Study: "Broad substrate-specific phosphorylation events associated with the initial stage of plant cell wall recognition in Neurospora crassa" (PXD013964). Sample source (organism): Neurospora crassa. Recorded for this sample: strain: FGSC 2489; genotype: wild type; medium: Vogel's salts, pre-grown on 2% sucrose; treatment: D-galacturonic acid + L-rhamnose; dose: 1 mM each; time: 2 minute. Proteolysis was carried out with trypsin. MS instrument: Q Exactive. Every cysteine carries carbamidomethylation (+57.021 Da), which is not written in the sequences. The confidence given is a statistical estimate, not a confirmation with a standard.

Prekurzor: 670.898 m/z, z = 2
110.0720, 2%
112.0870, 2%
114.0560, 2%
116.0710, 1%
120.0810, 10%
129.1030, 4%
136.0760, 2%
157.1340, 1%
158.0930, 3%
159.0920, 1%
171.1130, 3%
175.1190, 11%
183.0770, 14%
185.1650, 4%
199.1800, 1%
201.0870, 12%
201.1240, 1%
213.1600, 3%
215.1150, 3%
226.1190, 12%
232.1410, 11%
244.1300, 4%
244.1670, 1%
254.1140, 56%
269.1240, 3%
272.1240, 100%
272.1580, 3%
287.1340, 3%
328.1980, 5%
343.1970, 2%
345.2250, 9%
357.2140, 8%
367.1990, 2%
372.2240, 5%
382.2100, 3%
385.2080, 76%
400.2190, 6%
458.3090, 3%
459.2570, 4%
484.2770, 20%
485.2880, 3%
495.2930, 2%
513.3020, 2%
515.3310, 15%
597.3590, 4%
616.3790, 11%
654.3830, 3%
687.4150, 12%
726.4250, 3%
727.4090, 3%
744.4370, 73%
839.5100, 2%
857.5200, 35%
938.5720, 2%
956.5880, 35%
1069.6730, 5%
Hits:
- [+42.0106]-ASAIVLGATGIIGR [99%]
Mods: acetylation on the N-terminus; Calculated mass: 1339.7823 Da; Intensity explained: 89%; Protein: NAD dependent epimerase/dehydratase (NCU00884, Q7SFE7); Taxon: Neurospora crassa
Peaks accounted for:
110.0720, 2% = ?
112.0870, 2% = imm R-NH3
114.0560, 2% = b1
116.0710, 1% = ?
120.0810, 10% = ?
129.1030, 4% = ?
136.0760, 2% = ?
157.1340, 1% = ?
158.0930, 3% = y1-NH3
159.0920, 1% = ?
171.1130, 3% = int. LG
175.1190, 11% = y1
183.0770, 14% = b2-H2O
185.1650, 4% = int. IV-CO
199.1800, 1% = ?
201.0870, 12% = b2
201.1240, 1% = ?
213.1600, 3% = int. IV
215.1150, 3% = y2-NH3
226.1190, 12% = ?
232.1410, 11% = y2
244.1300, 4% = a3
244.1670, 1% = ?
254.1140, 56% = b3-H2O
269.1240, 3% = ?
272.1240, 100% = b3
272.1580, 3% = ?
287.1340, 3% = int. GATG
328.1980, 5% = y3-NH3
343.1970, 2% = int. LGAT
345.2250, 9% = y3
357.2140, 8% = a4
367.1990, 2% = b4-H2O
372.2240, 5% = ?
382.2100, 3% = ?
385.2080, 76% = b4
400.2190, 6% = ?
458.3090, 3% = y4
459.2570, 4% = ?
484.2770, 20% = b5
485.2880, 3% = ?
495.2930, 2% = ?
513.3020, 2% = ?
515.3310, 15% = y5
597.3590, 4% = b6
616.3790, 11% = y6
654.3830, 3% = b7
687.4150, 12% = y7
726.4250, 3% = y8-H2O
727.4090, 3% = y8-NH3
744.4370, 73% = y8
839.5100, 2% = y9-H2O
857.5200, 35% = y9
938.5720, 2% = y10-H2O
956.5880, 35% = y10
1069.6730, 5% = y11